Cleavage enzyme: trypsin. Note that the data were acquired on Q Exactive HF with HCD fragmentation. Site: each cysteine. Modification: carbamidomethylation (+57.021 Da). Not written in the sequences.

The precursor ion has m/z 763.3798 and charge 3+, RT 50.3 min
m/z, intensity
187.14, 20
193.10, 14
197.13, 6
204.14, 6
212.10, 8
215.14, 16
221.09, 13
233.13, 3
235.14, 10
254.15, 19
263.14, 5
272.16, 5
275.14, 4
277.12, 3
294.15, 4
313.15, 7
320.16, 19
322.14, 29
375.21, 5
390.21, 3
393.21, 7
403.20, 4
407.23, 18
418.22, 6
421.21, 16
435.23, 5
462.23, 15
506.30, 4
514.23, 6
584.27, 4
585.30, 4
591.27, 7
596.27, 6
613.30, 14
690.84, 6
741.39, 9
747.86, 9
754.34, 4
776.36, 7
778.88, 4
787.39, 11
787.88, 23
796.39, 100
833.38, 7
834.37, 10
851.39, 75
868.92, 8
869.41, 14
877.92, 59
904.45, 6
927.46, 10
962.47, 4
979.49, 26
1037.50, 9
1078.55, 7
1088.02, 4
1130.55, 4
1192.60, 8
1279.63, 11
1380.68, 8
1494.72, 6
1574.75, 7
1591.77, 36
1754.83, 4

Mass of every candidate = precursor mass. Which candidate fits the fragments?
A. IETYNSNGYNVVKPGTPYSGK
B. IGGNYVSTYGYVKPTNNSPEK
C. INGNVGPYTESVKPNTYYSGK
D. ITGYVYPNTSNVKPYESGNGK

D
Matching b and y ions: 3 for A, 1 for B, 2 for C and 23 for D.

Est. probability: 99%
Fragment matches: a2 at 187.14 | int(GY-CO) at 193.10 | b2-H2O at 197.13 | y2 at 204.14 | int(PN) at 212.10 | b2 at 215.14 | int(GY) at 221.09 | int(YV-CO) at 235.14 | b3-H2O at 254.15 | int(YV) at 263.14 | b3 at 272.16 | int(PNT) at 313.15 | int(GYV) at 320.16 | int(TGY) at 322.14 | a4 at 407.23 | int(TGYV) at 421.21 | b4 at 435.23 | y5 at 462.23 | int(PNTSN) at 514.23 | y6 at 591.27 | int(PNTSNV) at 613.30 | y13++ at 690.84 | y14++ at 747.86 | y7 at 754.34 | y15-H2O++ at 787.39 | y15-NH3++ at 787.88 | y15++ at 796.39 | y8-H2O at 833.38 | y8-NH3 at 834.37 | y8 at 851.39 | y16-H2O++ at 868.92 | y16-NH3++ at 869.41 | y16++ at 877.92 | y17++ at 927.46 | y9-NH3 at 962.47 | y9 at 979.49 | y19++ at 1037.50 | y10 at 1078.55 | y20++ at 1088.02 | y11 at 1192.60 | y12 at 1279.63 | y13 at 1380.68 | y14 at 1494.72 | y15-NH3 at 1574.75 | y15 at 1591.77 | y16 at 1754.83